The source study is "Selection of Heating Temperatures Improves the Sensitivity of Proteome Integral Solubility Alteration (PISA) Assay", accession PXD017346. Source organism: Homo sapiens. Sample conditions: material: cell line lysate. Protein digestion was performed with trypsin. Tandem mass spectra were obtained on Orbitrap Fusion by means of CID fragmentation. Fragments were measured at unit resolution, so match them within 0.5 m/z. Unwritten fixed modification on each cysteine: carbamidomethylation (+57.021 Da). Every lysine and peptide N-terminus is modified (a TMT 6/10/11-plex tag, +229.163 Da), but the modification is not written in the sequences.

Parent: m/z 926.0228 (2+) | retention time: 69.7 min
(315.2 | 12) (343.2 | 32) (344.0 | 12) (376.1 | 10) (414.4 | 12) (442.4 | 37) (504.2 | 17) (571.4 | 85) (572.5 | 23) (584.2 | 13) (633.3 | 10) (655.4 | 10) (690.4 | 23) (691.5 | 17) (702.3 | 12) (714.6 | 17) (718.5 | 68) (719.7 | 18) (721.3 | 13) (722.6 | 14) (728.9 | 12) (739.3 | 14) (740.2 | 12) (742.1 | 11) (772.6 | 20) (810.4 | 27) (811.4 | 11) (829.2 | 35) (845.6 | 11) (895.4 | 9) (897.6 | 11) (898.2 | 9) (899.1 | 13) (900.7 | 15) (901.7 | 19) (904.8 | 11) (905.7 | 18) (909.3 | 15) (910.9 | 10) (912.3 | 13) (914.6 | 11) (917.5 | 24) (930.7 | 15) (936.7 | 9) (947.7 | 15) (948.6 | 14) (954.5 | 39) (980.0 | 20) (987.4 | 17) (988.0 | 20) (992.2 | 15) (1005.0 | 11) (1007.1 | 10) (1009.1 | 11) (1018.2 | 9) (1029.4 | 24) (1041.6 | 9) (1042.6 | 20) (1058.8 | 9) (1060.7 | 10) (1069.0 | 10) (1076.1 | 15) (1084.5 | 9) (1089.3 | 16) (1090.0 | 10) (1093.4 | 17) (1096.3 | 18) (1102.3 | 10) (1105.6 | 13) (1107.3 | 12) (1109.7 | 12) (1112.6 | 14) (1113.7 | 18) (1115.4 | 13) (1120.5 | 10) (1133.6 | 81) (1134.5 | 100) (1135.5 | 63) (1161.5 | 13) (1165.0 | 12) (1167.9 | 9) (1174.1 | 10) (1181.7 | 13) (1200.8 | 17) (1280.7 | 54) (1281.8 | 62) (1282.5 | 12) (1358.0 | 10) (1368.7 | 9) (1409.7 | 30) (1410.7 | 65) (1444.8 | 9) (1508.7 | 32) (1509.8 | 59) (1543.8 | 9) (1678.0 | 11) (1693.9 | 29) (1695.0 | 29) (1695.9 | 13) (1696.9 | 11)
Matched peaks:
739.3	y5
810.4	y6
1133.6	y9
1280.7	y10
1409.7	y11
1508.7	y12
343.2	b1
442.4	b2
571.4	b3
718.5	b4
1041.6	b7
1112.6	b8
721.3	y5-H2O
1181.7	b9-H2O
315.2	a1
414.4	a2
690.4	a4
572.5	b3+i
719.7	b4+i
811.4	y6+i
Peptide call: LVEFPLLASWYQR [confident, 99%]
Chemical formula: C87[13C]4H136N19[15N]O21 | Share of listed intensity explained: 30% | Bond coverage: 6 of 12 | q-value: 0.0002 | Protein: Glutathione S-transferase C-terminal domain-containing protein (GSTCD, Q8NEC7) | Order not fixed by the main ion series: P5-L7, S9-R13